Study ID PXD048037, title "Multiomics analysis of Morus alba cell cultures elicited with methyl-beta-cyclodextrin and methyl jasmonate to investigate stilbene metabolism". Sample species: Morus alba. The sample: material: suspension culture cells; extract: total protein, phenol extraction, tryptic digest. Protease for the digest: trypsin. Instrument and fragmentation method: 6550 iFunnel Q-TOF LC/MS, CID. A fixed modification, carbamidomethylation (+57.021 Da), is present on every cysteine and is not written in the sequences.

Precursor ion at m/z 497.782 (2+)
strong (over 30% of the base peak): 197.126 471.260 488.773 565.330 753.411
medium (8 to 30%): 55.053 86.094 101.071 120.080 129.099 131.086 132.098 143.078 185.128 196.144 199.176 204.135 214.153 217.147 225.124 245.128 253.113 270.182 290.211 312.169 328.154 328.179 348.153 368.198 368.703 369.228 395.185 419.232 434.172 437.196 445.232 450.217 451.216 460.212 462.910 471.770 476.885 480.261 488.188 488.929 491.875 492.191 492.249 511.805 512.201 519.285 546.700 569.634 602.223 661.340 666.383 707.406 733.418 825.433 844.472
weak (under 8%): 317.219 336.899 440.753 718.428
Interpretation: QLSTTFLGK (confidence 98%)
Formula: C45H75N11O14; Calculated mass: 993.5495 Da; Intensity explained: 33%; Bond coverage: 5 of 8; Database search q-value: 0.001; Observed mass: 993.549 Da
Interpreted peaks:
86.09,imm. L/I
101.07,a1
120.08,imm. F
204.14,y2
214.15,a2
225.12,b2-NH3
317.22,y3
368.20,y7-H2O++
368.70,y7-NH3++
419.23,int(TFLG)
488.77,prec-H2O++
565.33,y5
666.38,y6
753.41,y7